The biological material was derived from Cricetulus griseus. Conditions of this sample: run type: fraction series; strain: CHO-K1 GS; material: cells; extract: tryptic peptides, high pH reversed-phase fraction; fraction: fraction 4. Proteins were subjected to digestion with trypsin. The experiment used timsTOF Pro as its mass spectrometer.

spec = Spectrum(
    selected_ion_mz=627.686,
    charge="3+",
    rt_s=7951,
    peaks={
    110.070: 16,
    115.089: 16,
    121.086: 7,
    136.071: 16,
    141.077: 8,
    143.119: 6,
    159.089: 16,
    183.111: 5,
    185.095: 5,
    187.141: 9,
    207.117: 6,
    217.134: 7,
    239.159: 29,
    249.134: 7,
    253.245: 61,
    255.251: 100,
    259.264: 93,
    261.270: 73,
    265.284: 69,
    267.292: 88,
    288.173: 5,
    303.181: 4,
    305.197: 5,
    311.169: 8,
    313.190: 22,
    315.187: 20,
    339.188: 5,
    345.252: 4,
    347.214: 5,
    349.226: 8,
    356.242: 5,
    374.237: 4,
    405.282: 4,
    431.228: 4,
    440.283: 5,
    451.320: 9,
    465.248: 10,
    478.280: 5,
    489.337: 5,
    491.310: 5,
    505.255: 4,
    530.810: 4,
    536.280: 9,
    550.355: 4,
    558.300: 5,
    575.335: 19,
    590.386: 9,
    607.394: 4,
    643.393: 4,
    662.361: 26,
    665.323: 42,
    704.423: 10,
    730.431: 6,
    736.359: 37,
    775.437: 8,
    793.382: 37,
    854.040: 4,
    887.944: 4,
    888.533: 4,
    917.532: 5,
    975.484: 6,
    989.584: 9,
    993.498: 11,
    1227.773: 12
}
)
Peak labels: y5 2+ 288.173; SPFV internal 431.228; b1 465.248; y4 478.280; b2 536.280; y5-NH3 558.300; y5 575.335; y6 662.361; b3 665.323; b4 736.359; y7 775.437; b5 793.382; y8 888.533; b7-H2O 975.484; y9 989.584; b7 993.498
Best hit: (tmtpro)-C(cam)AEAGVTLISPFVGR (90%)
Modifications: a TMTpro tag on the N-terminus and carbamidomethylation on C1
Specificity: one end was not made by the enzyme
Stretches of unproven order: F12-R15